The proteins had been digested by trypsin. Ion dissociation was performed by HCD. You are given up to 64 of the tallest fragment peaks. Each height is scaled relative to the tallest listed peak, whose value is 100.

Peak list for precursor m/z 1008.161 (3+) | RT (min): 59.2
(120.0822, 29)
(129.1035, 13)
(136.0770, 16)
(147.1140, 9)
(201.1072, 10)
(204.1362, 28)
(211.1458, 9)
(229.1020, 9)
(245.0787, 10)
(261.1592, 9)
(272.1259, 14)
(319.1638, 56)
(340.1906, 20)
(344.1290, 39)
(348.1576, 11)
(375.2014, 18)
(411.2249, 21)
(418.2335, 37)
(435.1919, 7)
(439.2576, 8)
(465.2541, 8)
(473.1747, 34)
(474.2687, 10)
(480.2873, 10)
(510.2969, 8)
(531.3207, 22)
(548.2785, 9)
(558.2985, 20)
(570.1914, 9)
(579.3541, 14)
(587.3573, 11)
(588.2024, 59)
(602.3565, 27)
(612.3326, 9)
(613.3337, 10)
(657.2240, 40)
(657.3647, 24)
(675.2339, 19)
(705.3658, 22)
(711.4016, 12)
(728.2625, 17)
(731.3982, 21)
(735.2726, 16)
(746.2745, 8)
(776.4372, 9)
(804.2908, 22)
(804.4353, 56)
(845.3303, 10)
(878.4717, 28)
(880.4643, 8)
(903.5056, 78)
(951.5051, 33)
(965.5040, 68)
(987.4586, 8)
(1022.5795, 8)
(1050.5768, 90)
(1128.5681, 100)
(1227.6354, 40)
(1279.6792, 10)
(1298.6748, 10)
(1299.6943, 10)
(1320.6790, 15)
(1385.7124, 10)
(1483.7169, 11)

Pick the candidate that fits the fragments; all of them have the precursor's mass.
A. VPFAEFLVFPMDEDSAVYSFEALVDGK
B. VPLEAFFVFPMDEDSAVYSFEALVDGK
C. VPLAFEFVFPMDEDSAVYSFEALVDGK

B
Matched b and y ions per candidate: 16 for A, 19 for B and 17 for C.

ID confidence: 0.99
Peak annotations:
1128.5681 → y10
1050.5768 → b9
903.5056 → b8
965.5040 → y9
588.2024 → int. PMDED
319.1638 → y3
804.4353 → b7
1227.6354 → y11
344.1290 → int. PMD
418.2335 → y4
473.1747 → int. PMDE
120.0822 → imm(F)
878.4717 → y8
204.1362 → y2
602.3565 → y6
657.3647 → b6
705.3658 → int. PLEAFF
531.3207 → y5
731.3982 → y7
411.2249 → int. PLEA
558.2985 → int. PLEAF
340.1906 → int. PLE
675.2339 → int. PMDEDS
136.0770 → imm(Y)
272.1259 → int. VDG
129.1035 → y1-H2O
1483.7169 → y14-NH3
348.1576 → int. EAF
1298.6748 → y12
201.1072 → y4-NH3++
1385.7124 → y13
245.0787 → int. DE
147.1140 → y1
776.4372 → a7
229.1020 → int. PM
211.1458 → int. PL
1022.5795 → a9
465.2541 → int. AFFV
510.2969 → b5
439.2576 → b4
435.1919 → int. SFEA